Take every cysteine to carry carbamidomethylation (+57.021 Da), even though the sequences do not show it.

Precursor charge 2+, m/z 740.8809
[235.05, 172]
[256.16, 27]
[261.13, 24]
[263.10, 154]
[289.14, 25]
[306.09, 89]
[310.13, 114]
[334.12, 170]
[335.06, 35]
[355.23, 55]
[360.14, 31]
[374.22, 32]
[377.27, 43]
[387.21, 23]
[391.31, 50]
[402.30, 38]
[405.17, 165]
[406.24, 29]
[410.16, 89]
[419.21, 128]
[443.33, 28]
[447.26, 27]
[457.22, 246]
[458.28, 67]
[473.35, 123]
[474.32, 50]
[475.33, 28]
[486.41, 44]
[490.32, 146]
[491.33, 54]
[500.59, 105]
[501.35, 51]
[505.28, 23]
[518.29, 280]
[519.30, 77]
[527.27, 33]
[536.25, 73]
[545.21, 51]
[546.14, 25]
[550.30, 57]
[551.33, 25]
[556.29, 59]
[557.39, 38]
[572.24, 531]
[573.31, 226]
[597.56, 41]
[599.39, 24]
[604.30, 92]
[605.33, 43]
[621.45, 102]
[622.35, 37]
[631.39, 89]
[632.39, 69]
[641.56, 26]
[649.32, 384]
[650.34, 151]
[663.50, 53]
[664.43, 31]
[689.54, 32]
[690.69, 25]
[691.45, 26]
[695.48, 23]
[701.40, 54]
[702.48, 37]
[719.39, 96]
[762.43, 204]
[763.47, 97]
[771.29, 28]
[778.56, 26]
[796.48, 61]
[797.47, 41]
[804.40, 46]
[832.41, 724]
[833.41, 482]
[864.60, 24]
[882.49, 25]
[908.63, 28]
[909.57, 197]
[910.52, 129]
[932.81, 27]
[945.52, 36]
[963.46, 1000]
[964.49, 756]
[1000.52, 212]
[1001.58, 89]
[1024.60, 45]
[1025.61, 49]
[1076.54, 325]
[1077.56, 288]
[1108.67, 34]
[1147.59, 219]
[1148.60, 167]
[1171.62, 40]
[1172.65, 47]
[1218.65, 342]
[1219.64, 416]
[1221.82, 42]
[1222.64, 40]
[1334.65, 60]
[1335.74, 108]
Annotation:
310.13 → y2 +YK
457.22 → y3 +F
572.24 → y4 +D
719.39 → y5 +F
832.41 → y6 +I
963.46 → y7 +M
1076.54 → y8 +L
1147.59 → y9 +A
1218.65 → y10 +A
263.10 → b2 +VY
334.12 → b3 +A
405.17 → b4 +A
518.29 → b5 +L
649.32 → b6 +M
762.43 → b7 +I
909.57 → b8 +F
1024.60 → b9 +D
1171.62 → b10 +F
1334.65 → b11 +Y
701.40 → y5-H2O
945.52 → y7-H2O
473.35 → y7-H2O^2+
387.21 → b4-H2O
631.39 → b6-H2O
235.05 → a2
306.09 → a3
377.27 → a4
490.32 → a5
406.24 → b4 iso1
458.28 → y3 iso1
519.30 → b5 iso1
573.31 → y4 iso1
650.34 → b6 iso1
763.47 → b7 iso1
833.41 → y6 iso1
910.52 → b8 iso1
964.49 → y7 iso1
1148.60 → y9 iso1
Proposed sequence: VYAALMIFDFYK (confidence 99%)
PTMs: none | Molecular formula: C74H105N13O17S | Monoisotopic mass: 1479.7472 Da | Error: +0.0 ppm | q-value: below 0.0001 | Stretches of unproven order: V1-Y2

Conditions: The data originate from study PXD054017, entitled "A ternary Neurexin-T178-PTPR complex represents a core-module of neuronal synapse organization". Organisms in this study: Mus musculus and Rattus norvegicus. Sample conditions: material: brain membrane fraction; treatment: affinity purification with anti-NRX1A; method: Orbitrap Elite, CID top10. Proteins were cut into peptides with trypsin. The fragment scans are low resolution (about ±0.5 m/z).